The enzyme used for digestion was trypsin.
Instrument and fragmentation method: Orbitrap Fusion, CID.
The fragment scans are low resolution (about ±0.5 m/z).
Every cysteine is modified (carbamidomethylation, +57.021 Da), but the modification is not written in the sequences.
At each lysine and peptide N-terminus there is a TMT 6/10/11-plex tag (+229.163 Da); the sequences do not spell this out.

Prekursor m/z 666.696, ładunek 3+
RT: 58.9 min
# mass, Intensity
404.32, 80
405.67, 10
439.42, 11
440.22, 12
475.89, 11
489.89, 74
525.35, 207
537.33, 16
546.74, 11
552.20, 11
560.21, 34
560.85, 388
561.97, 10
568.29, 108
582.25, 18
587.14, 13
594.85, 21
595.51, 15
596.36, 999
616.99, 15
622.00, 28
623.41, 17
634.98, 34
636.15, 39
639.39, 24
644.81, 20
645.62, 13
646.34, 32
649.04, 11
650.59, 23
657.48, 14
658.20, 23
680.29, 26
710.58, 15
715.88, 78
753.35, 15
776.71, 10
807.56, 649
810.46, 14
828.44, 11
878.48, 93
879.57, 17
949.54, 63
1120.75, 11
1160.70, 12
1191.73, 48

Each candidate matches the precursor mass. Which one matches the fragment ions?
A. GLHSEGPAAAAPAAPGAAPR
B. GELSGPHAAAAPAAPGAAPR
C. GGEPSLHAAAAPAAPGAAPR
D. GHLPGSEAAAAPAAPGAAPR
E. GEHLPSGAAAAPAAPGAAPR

Answer: A
How many b and y ions match? 25 for A, 19 for B, 20 for C, 20 for D and 19 for E.

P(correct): 0.99
Annotation: {"y6": 568.29, "y7": 639.39, "y9": 807.56, "y9++": 404.32, "y10": 878.48, "y11": 949.54, "y14++": 594.85, "b8++": 489.89, "b9++": 525.35, "b10++": 560.85, "b11": 1191.73, "b11++": 596.36, "b13++": 680.29, "b14++": 715.88, "y10 isotope": 879.57}